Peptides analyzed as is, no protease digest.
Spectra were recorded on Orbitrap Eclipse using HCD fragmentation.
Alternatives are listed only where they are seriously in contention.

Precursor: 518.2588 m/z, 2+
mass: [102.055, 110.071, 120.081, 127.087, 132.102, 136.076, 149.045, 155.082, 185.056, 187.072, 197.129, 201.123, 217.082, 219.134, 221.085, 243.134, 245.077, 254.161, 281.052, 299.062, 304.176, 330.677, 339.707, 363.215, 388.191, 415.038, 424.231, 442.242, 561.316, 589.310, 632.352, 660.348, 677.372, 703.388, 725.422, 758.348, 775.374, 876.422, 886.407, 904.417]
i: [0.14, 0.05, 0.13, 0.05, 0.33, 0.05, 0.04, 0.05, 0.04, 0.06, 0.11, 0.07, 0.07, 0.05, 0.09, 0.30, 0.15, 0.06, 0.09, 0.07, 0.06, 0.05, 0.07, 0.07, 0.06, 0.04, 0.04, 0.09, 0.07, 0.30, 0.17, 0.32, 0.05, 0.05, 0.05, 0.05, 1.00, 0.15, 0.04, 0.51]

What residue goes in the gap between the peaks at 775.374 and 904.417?
A gap of 129.043 fits glutamate (E), residue mass 129.043.

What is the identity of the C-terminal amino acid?
Leucine or isoleucine, L/I.

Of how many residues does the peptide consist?
Peptide length = 9 residues.

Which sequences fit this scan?
RPTSFADEL (99%)

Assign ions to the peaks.
- imm E, 102.055
- imm F, 120.081
- y1, 132.102
- internal AD, 187.072
- internal DE-CO, 217.082
- y2-H2O, 243.134
- internal DE, 245.077
- b2, 254.161
- b6²⁺, 330.677
- b7²⁺, 388.191
- b4-H2O, 424.231
- b4, 442.242
- a5, 561.316
- b5, 589.310
- a6, 632.352
- b6, 660.348
- b7-NH3, 758.348
- b7, 775.374
- a8, 876.422
- b8-H2O, 886.407
- b8, 904.417